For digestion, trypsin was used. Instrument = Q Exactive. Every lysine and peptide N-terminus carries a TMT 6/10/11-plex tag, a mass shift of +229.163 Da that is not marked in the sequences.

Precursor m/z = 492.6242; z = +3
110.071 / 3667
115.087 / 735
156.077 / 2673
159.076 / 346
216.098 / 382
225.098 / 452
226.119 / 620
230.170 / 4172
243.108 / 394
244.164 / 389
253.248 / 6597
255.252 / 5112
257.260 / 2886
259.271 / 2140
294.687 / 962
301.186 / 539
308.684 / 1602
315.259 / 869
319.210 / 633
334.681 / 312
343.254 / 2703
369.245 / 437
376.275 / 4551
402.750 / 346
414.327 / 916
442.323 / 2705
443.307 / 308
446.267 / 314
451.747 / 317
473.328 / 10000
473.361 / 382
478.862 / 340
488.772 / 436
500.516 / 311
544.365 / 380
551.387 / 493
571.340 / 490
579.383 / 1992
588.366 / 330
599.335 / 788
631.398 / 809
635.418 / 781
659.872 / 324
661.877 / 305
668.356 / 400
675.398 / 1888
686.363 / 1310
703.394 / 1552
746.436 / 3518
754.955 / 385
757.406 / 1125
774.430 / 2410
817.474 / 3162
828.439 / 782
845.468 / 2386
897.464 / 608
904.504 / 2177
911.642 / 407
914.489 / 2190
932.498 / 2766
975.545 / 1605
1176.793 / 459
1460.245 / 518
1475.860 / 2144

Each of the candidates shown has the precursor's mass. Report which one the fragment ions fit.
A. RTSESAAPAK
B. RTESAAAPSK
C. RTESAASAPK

Chosen: C (RTESAASAPK). b and y ions with a match: 5 for A, 7 for B and 10 for C.

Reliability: 0.99
Annotation: whole tag (230.170), b2++ (244.164), b3++ (308.684), y1 (376.275), y2 (473.328), y3 (544.365), a3 (588.366), b3-NH3 (599.335), y4 (631.398), a4 (675.398), b4-NH3 (686.363), b4 (703.394), a5 (746.436), b5-NH3 (757.406), b5 (774.430), a6 (817.474), b6-NH3 (828.439), b6 (845.468), a7 (904.504), b7-H2O (914.489), b7 (932.498), precursor (1475.860)